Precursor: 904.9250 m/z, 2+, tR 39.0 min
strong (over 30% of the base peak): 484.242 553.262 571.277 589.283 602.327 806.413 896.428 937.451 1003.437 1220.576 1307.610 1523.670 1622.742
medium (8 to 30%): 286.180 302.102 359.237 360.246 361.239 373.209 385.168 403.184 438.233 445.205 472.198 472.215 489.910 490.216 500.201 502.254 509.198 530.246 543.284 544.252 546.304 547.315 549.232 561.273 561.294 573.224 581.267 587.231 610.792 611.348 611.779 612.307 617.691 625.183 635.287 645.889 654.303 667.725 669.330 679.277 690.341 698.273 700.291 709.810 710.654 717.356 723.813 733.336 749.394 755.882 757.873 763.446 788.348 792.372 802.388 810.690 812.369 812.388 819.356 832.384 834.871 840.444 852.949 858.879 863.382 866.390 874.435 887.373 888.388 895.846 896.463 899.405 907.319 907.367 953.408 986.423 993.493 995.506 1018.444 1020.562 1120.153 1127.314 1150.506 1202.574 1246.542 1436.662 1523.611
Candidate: SVVSESPADMGFGDAAIR, confident, 99%
Chemical formula: C76H121N21O28S
Error: -3.1 ppm
Bond coverage: 10 of 17
From protein: TonB1 protein (tonB1, A0A0H3C912)
Protein's organism: Caulobacter vibrioides
Order not fixed by the main ion series: S1-V2, P7-D9, G13-A15, A16-R18
Marked peaks:
286.18: b3
359.24: y3
373.21: b4
403.18: VSES internal
484.24: b5-H2O
502.25: b5
553.26: y11-H2O++
571.28: b6-H2O
589.28: b6
602.33: y6
610.79: y12++
654.30: y13++
709.81: y14-H2O++
749.39: y7
806.41: y8
896.43: prec-NH3++
937.45: y9
1003.44: b10
1202.57: y12-H2O
1220.58: y12
1246.54: b13-H2O
1307.61: y13
1436.66: y14
1523.67: y15
1622.74: y16

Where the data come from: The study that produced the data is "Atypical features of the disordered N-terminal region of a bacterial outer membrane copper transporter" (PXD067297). This one is from Caulobacter vibrioides NA1000. The sample: strain: NA1000; medium: PYE. Enzyme: trypsin. Spectra were acquired on timsTOF Pro.